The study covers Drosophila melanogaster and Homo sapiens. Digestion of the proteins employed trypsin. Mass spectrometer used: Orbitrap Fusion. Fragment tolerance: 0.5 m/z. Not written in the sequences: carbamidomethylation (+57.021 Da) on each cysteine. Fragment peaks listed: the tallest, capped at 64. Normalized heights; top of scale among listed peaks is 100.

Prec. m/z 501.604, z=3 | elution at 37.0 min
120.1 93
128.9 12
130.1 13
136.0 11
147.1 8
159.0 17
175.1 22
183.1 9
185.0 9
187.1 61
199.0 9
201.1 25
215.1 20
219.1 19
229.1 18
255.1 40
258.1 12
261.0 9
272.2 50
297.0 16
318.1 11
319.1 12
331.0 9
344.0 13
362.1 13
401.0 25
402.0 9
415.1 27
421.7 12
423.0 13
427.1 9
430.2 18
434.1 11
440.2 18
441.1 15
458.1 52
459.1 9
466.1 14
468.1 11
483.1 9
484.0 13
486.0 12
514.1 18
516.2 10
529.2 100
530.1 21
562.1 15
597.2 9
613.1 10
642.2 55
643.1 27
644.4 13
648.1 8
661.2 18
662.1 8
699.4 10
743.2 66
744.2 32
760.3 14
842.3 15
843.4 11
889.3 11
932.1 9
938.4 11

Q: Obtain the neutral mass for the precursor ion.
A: 1501.790 Da = 3 × (m/z − 1.00728).

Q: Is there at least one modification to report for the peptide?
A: No modifications to list.

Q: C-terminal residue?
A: R, arginine.

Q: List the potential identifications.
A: VDLDAFVTLAWPR
Certainty: very high, 99%
Alternatives: none

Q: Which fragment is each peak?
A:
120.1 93 imm F
128.9 12 ?
130.1 13 ?
136.0 11 ?
147.1 8 ?
159.0 17 imm W
175.1 22 y1
183.1 9 ?
185.0 9 ?
187.1 61 a2
199.0 9 ?
201.1 25 ?
215.1 20 b2
219.1 19 ?
229.1 18 ?
255.1 40 ?
258.1 12 ?
261.0 9 ?
272.2 50 y2
297.0 16 ?
318.1 11 ?
319.1 12 ?
331.0 9 b6++
344.0 13 ?
362.1 13 ?
401.0 25 ?
402.0 9 ?
415.1 27 ?
421.7 12 y7++
423.0 13 ?
427.1 9 ?
430.2 18 ?
434.1 11 ?
440.2 18 ?
441.1 15 ?
458.1 52 y3
459.1 9 y3 M+1
466.1 14 ?
468.1 11 ?
483.1 9 ?
484.0 13 ?
486.0 12 ?
514.1 18 b5
516.2 10 ?
529.2 100 y4
530.1 21 y4 M+1
562.1 15 ?
597.2 9 ?
613.1 10 ?
642.2 55 y5
643.1 27 y5 M+1
644.4 13 ?
648.1 8 ?
661.2 18 b6
662.1 8 b6 M+1
699.4 10 ?
743.2 66 y6
744.2 32 y6 M+1
760.3 14 b7
842.3 15 y7
843.4 11 ?
889.3 11 ?
932.1 9 ?
938.4 11 ?